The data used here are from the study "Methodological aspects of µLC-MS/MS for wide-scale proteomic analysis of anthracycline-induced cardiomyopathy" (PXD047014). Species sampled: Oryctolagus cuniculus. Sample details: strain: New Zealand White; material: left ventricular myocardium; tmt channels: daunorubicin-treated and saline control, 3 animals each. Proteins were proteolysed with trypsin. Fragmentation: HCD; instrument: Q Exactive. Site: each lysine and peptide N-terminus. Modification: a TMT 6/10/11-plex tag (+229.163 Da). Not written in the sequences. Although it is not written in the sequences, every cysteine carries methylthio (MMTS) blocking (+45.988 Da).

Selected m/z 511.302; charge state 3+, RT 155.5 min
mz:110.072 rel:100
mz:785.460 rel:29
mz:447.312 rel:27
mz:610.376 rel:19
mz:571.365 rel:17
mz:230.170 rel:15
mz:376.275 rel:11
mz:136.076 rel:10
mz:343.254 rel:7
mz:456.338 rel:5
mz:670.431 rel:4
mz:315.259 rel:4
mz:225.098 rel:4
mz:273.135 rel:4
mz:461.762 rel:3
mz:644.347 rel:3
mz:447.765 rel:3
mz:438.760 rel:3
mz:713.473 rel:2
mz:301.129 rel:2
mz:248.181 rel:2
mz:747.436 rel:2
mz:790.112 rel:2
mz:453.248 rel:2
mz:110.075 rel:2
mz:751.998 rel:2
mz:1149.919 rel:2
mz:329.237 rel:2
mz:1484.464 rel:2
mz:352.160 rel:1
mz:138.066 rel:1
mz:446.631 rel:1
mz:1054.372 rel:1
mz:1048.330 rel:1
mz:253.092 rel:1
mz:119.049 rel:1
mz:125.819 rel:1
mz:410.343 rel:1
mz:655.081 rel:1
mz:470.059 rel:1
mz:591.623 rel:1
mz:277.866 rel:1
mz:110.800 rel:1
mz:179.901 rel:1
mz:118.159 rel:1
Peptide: LIDVDHYAK (0.99)
PTMs: only the fixed ones; Monoisotopic mass: 1530.8812 Da; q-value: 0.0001; Protein match: Spectrin alpha chain, non-erythrocytic 1 (SPTAN1, G1T346); Position in protein: 681-689; Measured neutral mass: 1530.884 Da
Peak labels:
mz:110.072 rel:100 ann:immonium H
mz:785.460 rel:29 ann:b5
mz:447.312 rel:27 ann:y2
mz:610.376 rel:19 ann:y3
mz:571.365 rel:17 ann:b3
mz:230.170 rel:15 ann:intact tag
mz:376.275 rel:11 ann:y1
mz:136.076 rel:10 ann:immonium Y
mz:343.254 rel:7 ann:b1
mz:456.338 rel:5 ann:b2
mz:670.431 rel:4 ann:b4
mz:315.259 rel:4 ann:a1
mz:225.098 rel:4 ann:internal DH-CO
mz:273.135 rel:4 ann:internal HY-CO
mz:461.762 rel:3 ann:b6++
mz:644.347 rel:3 ann:n/a
mz:447.765 rel:3 ann:n/a
mz:438.760 rel:3 ann:n/a
mz:713.473 rel:2 ann:n/a
mz:301.129 rel:2 ann:internal HY
mz:248.181 rel:2 ann:n/a
mz:747.436 rel:2 ann:y4
mz:790.112 rel:2 ann:n/a
mz:453.248 rel:2 ann:n/a
mz:110.075 rel:2 ann:n/a
mz:751.998 rel:2 ann:n/a
mz:1149.919 rel:2 ann:n/a
mz:329.237 rel:2 ann:n/a
mz:1484.464 rel:2 ann:n/a
mz:352.160 rel:1 ann:internal VDH
mz:138.066 rel:1 ann:n/a
mz:446.631 rel:1 ann:n/a
mz:1054.372 rel:1 ann:n/a
mz:1048.330 rel:1 ann:n/a
mz:253.092 rel:1 ann:internal DH
mz:119.049 rel:1 ann:n/a
mz:125.819 rel:1 ann:n/a
mz:410.343 rel:1 ann:n/a
mz:655.081 rel:1 ann:n/a
mz:470.059 rel:1 ann:n/a
mz:591.623 rel:1 ann:n/a
mz:277.866 rel:1 ann:n/a
mz:110.800 rel:1 ann:n/a
mz:179.901 rel:1 ann:n/a
mz:118.159 rel:1 ann:n/a